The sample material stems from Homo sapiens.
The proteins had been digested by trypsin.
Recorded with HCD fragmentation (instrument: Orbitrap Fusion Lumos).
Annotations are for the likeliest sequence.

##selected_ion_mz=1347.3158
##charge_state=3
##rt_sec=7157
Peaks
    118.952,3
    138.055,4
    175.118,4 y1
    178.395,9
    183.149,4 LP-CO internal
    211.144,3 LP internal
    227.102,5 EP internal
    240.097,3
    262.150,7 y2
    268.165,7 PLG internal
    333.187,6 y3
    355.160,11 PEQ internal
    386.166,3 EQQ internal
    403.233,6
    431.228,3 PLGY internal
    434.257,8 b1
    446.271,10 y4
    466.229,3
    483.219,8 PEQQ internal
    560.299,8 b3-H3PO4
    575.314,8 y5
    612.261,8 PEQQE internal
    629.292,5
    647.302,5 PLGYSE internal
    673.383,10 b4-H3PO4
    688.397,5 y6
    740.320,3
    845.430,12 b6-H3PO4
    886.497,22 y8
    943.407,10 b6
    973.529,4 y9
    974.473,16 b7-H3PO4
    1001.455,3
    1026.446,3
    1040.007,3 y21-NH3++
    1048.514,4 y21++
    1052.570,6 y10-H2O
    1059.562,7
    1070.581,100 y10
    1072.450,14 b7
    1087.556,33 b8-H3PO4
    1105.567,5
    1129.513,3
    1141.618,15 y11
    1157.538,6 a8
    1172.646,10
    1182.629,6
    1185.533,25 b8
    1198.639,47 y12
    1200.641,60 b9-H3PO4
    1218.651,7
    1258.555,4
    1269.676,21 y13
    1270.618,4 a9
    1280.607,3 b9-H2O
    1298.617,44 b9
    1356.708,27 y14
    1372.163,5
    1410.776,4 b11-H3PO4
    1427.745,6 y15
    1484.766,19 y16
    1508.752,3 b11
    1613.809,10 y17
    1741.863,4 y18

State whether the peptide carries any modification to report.
Yes, it is modified: a TMTpro tag on the N-terminus and phosphorylation on S3.

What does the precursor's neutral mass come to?
The value is 4038.926 Da, the product of (m/z − 1.00728) and 3.

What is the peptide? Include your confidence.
{"[TMTpro]-EGS[Phospho]LGDELLPLGYSEPEQQEGASAGAPSPTLELASR": 0.99}